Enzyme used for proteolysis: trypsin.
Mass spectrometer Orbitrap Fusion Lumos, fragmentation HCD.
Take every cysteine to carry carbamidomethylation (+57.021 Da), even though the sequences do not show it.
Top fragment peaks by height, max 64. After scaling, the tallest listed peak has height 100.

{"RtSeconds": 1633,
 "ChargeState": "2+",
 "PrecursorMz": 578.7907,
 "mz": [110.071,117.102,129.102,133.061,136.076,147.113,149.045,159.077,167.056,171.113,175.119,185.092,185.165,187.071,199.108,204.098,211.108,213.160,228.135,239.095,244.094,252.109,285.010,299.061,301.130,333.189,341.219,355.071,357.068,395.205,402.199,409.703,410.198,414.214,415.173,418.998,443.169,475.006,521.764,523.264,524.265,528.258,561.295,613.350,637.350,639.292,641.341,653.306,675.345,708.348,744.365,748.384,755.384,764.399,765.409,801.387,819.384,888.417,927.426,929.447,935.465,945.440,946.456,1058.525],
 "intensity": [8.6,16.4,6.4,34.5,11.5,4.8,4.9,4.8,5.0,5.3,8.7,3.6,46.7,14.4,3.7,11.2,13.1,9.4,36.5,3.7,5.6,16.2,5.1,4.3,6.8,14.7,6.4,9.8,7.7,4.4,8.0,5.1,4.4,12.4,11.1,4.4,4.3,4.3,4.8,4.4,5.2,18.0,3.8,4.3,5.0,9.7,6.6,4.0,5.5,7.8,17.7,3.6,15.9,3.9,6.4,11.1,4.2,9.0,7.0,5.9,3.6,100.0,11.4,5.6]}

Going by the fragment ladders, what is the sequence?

Charge 2+ and m/z 578.7907 put the neutral mass of the precursor at 1155.567 Da.

The y ions, taken from the C-terminus, build up from water plus a proton (19.018):
y1 133.061: +114.043 = N
y2 204.098: +71.037 = A
y4 402.199: +198.101 = tentatively P + T, order unknown
y6 653.306: +251.107 = tentatively H + N, order unknown
y8 929.447: +276.141 = tentatively L/I + Y, order unknown
Between the last y ion and the whole peptide (MH+): 227.13 = tentatively A + R, or L/I + N, or Q + V, order unknown

b-ion series, N-terminus onward, starting at 1.007 (a proton):
b2 228.135: +227.128 = tentatively A + R, or L/I + N, or Q + V, order unknown
b3 341.219: +113.084 = L/I
b5 641.341: +300.122 = tentatively H + Y, or N + W, order unknown
b6 755.384: +114.043 = N

From b 341.219, y 653.306 and the neutral mass: 163.06 = Y
From b 641.341, y 653.306 and the neutral mass: 137.07 = H

That gives (227.128 Da)LYHN(198.101 Da)AN; these steps do not settle the rest. Read L as L or I.

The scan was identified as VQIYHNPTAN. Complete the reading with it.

Gap 227.128 -> VQ (227.127)
Gap 198.101 -> PT (198.100)
Its calculated mass is 1155.567 Da, and the precursor gives 1155.567.

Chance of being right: 99%
Peak assignments:
133.061	y1
204.098	y2
402.199	y4
653.306	y6
929.447	y8
228.135	b2
341.219	b3
641.341	b5
755.384	b6
187.071	y2-NH3
211.108	b2-NH3
613.350	a5
414.214	internal-IYH
415.173	internal-YHN
528.258	internal-IYHN
110.071	immonium H
136.076	immonium Y